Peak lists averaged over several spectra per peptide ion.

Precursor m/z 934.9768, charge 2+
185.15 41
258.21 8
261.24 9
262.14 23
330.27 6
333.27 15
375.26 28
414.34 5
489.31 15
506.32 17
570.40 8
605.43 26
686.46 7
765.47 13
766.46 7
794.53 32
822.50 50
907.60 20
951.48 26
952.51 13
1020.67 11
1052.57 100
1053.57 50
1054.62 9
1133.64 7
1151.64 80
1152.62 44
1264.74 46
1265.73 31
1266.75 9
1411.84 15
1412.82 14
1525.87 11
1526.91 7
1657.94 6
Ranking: {"LVMNFLVTEGFVDAADK": "99%"}
Chemical formula: C85H133N19O26S
Peaks accounted for: 262.14: y2; 333.27: y3; 765.47: y7; 822.50: y8; 951.48: y9; 1052.57: y10; 1151.64: y11; 1264.74: y12; 1411.84: y13; 1525.87: y14; 605.43: b5; 1133.64: y11-H2O; 185.15: a2; 766.46: y7 isotope; 952.51: y9 isotope; 1053.57: y10 isotope; 1152.62: y11 isotope; 1265.73: y12 isotope; 1412.82: y13 isotope; 1526.91: y14 isotope

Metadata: Organism(s): Zea mays. Acquired with HCD fragmentation. Fragments were measured at unit resolution, so match them within 0.5 m/z.